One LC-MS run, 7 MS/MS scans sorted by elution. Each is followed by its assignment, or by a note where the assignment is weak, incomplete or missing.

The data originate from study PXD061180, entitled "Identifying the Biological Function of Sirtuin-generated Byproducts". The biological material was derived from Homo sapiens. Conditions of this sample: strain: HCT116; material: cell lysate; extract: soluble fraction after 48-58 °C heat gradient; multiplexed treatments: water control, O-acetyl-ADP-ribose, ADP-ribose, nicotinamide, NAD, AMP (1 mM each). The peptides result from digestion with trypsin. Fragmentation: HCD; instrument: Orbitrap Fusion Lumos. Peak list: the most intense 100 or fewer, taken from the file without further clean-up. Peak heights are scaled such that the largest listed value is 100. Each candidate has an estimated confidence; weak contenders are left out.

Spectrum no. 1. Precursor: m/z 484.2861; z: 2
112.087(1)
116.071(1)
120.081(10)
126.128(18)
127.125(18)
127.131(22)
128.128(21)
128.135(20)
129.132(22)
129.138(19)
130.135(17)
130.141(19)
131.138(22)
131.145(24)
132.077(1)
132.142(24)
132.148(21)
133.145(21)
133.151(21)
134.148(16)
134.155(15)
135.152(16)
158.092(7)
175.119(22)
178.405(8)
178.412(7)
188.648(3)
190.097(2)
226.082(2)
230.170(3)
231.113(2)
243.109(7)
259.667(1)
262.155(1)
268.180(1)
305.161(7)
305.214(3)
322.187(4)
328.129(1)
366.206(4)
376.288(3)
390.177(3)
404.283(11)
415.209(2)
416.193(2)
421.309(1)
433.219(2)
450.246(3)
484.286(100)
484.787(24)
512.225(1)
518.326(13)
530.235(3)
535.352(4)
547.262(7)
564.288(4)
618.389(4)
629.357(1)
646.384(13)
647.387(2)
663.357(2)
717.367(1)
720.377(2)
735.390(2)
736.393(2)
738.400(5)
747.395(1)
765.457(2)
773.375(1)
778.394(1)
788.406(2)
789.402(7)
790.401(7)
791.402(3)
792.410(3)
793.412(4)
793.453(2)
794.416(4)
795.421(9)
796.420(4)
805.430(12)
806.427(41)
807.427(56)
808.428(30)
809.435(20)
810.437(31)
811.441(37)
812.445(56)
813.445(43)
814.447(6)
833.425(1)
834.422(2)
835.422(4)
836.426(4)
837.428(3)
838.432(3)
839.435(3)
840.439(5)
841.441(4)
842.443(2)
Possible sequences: no confident match

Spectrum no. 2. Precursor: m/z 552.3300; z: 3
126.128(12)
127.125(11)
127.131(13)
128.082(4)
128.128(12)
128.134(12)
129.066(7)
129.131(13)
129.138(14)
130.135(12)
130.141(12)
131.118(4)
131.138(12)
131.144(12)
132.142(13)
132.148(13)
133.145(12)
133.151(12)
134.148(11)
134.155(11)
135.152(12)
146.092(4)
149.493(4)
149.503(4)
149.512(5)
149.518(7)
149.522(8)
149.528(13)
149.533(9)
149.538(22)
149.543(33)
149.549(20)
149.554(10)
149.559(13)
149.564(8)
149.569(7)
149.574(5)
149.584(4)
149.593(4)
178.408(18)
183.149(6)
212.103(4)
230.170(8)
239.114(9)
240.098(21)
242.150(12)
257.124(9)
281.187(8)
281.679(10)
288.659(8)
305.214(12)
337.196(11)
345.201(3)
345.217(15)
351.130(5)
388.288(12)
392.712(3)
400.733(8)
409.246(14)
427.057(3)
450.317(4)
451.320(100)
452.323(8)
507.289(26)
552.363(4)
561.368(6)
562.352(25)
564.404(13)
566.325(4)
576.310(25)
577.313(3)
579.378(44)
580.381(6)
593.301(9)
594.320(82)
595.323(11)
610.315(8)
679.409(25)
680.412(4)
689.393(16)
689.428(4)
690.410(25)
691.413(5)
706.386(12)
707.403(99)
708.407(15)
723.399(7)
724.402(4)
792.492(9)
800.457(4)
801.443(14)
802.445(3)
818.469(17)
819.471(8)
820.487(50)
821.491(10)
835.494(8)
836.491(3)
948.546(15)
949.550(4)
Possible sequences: unassigned

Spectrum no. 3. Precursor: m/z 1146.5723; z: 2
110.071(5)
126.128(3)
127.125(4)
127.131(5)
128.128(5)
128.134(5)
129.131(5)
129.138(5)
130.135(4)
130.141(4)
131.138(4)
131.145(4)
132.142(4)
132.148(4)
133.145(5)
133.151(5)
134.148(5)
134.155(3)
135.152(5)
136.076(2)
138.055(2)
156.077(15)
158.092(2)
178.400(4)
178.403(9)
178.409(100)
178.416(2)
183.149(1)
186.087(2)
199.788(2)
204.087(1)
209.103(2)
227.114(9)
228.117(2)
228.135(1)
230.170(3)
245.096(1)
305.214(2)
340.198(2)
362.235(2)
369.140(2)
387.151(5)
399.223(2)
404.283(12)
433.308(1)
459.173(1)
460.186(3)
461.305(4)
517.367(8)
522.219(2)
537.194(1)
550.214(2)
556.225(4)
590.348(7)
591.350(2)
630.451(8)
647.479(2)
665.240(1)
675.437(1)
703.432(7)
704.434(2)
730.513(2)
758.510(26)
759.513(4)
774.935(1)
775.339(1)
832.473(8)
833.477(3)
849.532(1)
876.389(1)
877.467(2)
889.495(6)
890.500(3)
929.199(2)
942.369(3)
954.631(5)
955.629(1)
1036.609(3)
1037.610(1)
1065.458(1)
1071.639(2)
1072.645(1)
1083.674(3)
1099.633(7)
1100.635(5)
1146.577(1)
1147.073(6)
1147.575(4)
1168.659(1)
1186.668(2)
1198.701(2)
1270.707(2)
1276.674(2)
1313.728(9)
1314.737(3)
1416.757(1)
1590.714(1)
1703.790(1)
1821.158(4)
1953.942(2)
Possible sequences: no confident match

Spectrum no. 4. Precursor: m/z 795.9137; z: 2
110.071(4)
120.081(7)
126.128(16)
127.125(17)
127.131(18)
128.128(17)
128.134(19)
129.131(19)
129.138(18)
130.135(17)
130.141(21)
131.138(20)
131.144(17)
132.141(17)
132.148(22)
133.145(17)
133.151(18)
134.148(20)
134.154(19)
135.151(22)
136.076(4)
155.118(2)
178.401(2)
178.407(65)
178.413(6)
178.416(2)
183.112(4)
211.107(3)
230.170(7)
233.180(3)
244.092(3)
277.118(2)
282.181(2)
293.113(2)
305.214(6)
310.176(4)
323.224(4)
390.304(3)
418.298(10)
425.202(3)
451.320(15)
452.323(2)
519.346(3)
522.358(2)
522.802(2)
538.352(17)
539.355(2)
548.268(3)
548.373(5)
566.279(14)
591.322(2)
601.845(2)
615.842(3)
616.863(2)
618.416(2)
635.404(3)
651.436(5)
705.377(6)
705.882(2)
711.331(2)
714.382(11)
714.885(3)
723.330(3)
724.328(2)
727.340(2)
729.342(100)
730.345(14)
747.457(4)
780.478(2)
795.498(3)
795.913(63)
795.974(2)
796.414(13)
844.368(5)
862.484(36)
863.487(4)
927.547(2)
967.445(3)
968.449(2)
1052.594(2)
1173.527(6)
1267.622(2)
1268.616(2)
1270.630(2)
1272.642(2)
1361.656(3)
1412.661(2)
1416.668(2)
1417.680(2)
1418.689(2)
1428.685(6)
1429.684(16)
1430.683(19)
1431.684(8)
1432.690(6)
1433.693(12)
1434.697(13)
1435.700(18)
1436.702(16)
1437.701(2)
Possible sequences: not identified

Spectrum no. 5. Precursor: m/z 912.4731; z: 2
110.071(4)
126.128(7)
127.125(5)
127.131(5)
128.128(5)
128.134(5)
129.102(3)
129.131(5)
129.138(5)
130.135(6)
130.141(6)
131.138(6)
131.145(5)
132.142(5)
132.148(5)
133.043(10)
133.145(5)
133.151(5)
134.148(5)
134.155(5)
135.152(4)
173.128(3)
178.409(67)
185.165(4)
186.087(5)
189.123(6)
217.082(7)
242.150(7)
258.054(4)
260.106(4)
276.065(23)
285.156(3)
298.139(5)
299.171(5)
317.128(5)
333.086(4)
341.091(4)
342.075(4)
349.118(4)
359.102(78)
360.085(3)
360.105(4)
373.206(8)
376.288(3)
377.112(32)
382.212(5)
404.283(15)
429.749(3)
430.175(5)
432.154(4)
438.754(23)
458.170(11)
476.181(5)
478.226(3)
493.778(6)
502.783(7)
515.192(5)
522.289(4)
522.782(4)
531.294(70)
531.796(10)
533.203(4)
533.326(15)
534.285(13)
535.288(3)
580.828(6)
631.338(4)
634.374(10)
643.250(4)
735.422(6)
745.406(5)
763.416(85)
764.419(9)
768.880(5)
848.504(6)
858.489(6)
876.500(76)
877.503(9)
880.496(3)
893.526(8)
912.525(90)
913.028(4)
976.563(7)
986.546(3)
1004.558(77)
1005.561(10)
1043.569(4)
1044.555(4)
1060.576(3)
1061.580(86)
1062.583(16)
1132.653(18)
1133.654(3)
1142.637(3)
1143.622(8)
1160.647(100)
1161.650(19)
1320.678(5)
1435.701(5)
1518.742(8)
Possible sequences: unknown

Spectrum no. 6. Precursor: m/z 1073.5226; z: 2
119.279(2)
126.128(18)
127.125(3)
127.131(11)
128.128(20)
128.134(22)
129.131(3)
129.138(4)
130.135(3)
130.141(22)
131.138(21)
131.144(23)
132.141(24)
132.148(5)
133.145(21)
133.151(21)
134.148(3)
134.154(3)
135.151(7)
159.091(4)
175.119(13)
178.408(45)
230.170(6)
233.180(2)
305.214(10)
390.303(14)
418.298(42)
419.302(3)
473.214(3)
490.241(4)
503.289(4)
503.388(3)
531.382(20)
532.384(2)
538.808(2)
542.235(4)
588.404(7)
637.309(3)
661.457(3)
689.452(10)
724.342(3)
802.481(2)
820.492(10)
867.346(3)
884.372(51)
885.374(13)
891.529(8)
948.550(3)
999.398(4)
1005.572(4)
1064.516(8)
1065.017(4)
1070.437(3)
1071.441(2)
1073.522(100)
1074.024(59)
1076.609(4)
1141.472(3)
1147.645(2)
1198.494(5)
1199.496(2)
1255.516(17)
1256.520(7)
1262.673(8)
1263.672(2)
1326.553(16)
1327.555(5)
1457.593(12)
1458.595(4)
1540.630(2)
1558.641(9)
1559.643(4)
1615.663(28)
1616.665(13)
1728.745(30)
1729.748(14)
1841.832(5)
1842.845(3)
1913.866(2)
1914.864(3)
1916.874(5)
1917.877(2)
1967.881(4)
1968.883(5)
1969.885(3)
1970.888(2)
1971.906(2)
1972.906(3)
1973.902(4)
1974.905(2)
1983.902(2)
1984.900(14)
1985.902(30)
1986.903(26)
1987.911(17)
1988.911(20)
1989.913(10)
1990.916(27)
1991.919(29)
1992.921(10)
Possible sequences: not identified

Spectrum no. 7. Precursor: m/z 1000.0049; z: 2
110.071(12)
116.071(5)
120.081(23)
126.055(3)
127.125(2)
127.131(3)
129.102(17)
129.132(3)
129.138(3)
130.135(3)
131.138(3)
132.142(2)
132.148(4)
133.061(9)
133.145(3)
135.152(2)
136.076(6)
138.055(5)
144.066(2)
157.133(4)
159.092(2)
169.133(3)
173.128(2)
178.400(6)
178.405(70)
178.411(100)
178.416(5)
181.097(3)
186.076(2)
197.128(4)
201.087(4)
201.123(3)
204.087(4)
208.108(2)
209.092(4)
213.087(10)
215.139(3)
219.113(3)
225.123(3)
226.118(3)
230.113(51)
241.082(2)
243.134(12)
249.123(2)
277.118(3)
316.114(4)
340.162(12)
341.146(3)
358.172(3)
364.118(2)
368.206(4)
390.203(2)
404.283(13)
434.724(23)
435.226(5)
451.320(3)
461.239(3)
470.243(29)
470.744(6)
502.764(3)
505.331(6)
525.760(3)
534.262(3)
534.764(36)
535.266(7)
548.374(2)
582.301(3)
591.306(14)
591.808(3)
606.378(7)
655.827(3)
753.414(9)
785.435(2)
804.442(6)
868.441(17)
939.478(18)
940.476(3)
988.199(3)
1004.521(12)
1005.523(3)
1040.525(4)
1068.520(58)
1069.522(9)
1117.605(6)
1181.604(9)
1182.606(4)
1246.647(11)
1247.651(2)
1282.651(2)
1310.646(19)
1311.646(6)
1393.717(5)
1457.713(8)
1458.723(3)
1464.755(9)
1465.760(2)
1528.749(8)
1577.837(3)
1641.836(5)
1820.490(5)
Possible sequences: no peptide assigned